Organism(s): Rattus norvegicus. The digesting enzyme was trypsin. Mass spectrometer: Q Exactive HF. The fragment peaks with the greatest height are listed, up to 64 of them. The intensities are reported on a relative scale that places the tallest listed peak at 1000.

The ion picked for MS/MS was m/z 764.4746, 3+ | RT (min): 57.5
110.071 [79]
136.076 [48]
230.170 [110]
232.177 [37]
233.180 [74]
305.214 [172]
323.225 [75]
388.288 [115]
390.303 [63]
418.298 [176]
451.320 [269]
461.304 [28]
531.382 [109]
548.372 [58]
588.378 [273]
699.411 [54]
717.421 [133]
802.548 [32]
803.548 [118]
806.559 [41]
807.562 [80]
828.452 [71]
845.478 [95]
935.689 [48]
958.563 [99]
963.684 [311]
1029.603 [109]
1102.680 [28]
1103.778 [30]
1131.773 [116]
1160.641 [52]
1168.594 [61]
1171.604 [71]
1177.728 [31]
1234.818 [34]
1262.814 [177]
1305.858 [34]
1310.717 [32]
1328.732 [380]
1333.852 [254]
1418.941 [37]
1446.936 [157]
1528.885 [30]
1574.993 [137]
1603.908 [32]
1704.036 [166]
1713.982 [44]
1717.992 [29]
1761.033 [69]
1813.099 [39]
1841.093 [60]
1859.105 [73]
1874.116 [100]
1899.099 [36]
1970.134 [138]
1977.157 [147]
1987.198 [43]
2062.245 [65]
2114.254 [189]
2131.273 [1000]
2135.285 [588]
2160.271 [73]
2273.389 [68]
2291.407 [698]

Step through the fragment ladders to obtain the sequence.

Precursor (3+) at m/z 764.4746: neutral mass 2290.402 Da.

Reading the y ions from the C-terminus, with water plus a proton (19.018) as the start:
y1 451.320: +432.302 = K(+304.21)
y2 588.378: +137.058 = H
y3 717.421: +129.043 = E
y4 845.478: +128.057 = Q
y5 958.563: +113.085 = L/I
y6 1029.603: +71.040 = A
y7 1160.641: +131.038 = M
y9 1328.732: +168.091 = possibly A + P (order not shown)
y10 1761.033: +432.301 = K(+304.21)
y11 1874.116: +113.083 = L/I
From the final y ion to the full peptide (MH+): 417.29 = L/I with the terminal +304.21

b ladder from the N-terminus, baseline proton = 1.007:
b1 418.298: +417.291 = L/I with the terminal +304.21
b2 531.382: +113.084 = L/I
b3 963.684: +432.302 = K(+304.21)
b5 1131.773: +168.089 = possibly A + P (order not shown)
b6 1262.814: +131.041 = M
b7 1333.852: +71.038 = A
b8 1446.936: +113.084 = L/I
b9 1574.993: +128.057 = Q
b10 1704.036: +129.043 = E
b11 1841.093: +137.057 = H
MH+ less water exceeds the last b ion by 432.31, corresponding to K(+304.21)

Partial sequence: [TMTpro]-LLK[TMTpro]<168.089>MALQEHK[TMTpro]. L stands for leucine or isoleucine, which have the same mass.

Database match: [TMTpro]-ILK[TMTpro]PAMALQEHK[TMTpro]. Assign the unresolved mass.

PA weighs 168.090, for the gap of 168.089.
Whole peptide: calculated 2290.402 Da, measured 2290.402.

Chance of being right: 0.99
Matched peaks: 2291.407 -> parent; 1328.732 -> y9; 963.684 -> b3; 588.378 -> y2; 451.320 -> y1; 1333.852 -> b7; 1262.814 -> b6; 418.298 -> b1; 305.214 -> cleaved tag; 1704.036 -> b10; 1446.936 -> b8; 1574.993 -> b9; 717.421 -> y3; 1131.773 -> b5; 531.382 -> b2; 1029.603 -> y6; 1874.116 -> y11; 958.563 -> y5; 845.478 -> y4; 110.071 -> H immonium; 828.452 -> y4-17; 1761.033 -> y10; 390.303 -> a1; 1841.093 -> b11; 699.411 -> y3-18; 1160.641 -> y7; 935.689 -> a3; 1813.099 -> a11; 1418.941 -> a8; 1305.858 -> a7; 1234.818 -> a6; 1310.717 -> y9-18; 1103.778 -> a5